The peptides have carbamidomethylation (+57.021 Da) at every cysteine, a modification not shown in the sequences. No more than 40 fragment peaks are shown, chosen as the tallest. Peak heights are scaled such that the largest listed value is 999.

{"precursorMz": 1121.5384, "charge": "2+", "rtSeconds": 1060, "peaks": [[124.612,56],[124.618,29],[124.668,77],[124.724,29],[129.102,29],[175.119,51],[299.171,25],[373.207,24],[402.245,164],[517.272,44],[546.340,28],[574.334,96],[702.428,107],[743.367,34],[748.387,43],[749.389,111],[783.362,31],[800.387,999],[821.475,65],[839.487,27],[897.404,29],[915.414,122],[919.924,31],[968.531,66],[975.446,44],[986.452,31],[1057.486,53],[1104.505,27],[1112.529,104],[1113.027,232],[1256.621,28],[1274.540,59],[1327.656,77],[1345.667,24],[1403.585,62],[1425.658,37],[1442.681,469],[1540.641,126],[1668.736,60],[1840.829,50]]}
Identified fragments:
- y1, 175.119
- QGI internal, 299.171
- y3, 402.245
- y4, 517.272
- a5, 546.340
- b5, 574.334
- b6, 702.428
- y6, 743.367
- y7-NH3, 783.362
- y7, 800.387
- b7-H2O, 821.475
- b7, 839.487
- y8-H2O, 897.404
- y8, 915.414
- y16++, 919.924
- b8, 968.531
- y17-NH3++, 975.446
- y9, 986.452
- y18++, 1057.486
- precursor-H2O++, 1112.529
- precursor-NH3++, 1113.027
- b10, 1256.621
- y11, 1274.540
- b11, 1327.656
- y12, 1403.585
- b12-NH3, 1425.658
- b12, 1442.681
- y13, 1540.641
- y14, 1668.736
- b16, 1840.829
Candidates, best first: {"KFQGIKHECQAN[Deamidated]GPEDLNR": "secure"}
PTMs: deamidation on N12; Elemental formula: C94H148N30O32S; Theoretical neutral mass: 2241.0597 Da; Error: +1.2 ppm; From protein: Destrin (DSTN, P60981); Position in protein: 127-145; Observed mass: 2241.062 Da

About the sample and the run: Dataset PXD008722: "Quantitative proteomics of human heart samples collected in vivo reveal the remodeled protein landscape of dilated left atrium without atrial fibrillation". Source species: Homo sapiens. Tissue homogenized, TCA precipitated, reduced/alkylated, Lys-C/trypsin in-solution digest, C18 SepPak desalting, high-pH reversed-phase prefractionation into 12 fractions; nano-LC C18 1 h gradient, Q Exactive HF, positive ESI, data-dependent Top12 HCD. Sample conditions: material: right atrium biopsy; clinical group: mitral valve regurgitation; fraction: 9. Digestion enzyme: trypsin. Fragmentation = HCD.